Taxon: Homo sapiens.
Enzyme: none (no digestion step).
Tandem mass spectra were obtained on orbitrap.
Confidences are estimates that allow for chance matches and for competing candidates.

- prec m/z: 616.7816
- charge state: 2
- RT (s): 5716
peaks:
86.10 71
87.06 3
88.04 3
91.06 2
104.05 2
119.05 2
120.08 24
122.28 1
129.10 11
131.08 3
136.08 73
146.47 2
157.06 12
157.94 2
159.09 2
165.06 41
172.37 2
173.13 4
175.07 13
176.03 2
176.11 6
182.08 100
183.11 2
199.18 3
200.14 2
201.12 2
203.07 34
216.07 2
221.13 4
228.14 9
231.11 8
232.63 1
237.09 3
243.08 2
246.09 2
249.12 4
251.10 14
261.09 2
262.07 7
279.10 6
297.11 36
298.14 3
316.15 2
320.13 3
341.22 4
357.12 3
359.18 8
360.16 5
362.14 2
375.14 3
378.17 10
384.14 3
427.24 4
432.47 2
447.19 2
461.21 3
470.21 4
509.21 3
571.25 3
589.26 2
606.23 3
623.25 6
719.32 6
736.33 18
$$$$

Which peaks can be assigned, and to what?
y1 at 182.08; y2 at 297.11; y3 at 384.14; b2 at 249.12; b3 at 378.17; b4 at 509.21; b5 at 623.25; b6 at 736.33; y2-18 at 279.10; b2-18 at 231.11; b3-18 at 360.16; a2 at 221.13; internal LS-28 at 173.13; internal SD-28 at 175.07; internal LS-18 at 183.11; internal NL-28 at 200.14; internal LS at 201.12; internal SD at 203.07; internal NL at 228.14; internal MN at 246.09; internal LSD at 316.15; internal NLL at 341.22; internal EMN-18 at 357.12; internal MNL at 359.18; internal TEM at 362.14; internal EMN at 375.14; immonium L/I at 86.10; immonium N at 87.06; immonium D at 88.04; immonium M at 104.05; immonium F at 120.08; immonium Y at 136.08

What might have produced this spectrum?
FTEMNLLSDY
Match probability: 0.99